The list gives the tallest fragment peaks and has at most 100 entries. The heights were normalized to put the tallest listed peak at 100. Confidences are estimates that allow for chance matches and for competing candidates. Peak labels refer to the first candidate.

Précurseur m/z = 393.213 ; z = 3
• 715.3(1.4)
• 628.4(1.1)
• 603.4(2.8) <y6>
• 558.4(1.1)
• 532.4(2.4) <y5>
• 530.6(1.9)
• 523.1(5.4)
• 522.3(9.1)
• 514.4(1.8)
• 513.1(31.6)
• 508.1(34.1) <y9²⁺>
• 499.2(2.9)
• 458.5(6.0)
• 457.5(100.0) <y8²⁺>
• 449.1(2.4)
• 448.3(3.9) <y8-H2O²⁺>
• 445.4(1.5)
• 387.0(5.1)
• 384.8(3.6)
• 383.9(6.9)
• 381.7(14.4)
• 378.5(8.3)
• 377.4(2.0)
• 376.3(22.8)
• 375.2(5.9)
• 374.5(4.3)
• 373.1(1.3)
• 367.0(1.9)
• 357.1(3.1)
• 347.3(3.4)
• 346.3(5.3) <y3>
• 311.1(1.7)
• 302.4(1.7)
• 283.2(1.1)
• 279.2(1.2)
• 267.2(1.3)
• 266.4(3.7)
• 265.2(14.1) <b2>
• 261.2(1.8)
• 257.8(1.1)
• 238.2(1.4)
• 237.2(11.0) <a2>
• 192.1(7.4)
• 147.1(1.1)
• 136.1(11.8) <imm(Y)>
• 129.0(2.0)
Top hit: YTYFASVAKK
How sure: 0.99
Calculated mass: 1176.6179 Da
Bond coverage: 5 of 9
From protein: Rubrerythrin (rbr, A0A0P0FUT1)
Location: 28-37
Order not fixed by the main ion series: Y3-F4, S6-V7, A8-K10

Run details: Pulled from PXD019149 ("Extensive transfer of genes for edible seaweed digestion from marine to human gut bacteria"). The material is from Bacteroides thetaiotaomicron. Sample conditions: strain: 3731. Proteolysis was carried out with trypsin. The instrument used was LTQ Orbitrap Classic. Fragments were measured at unit resolution, so match them within 0.5 m/z.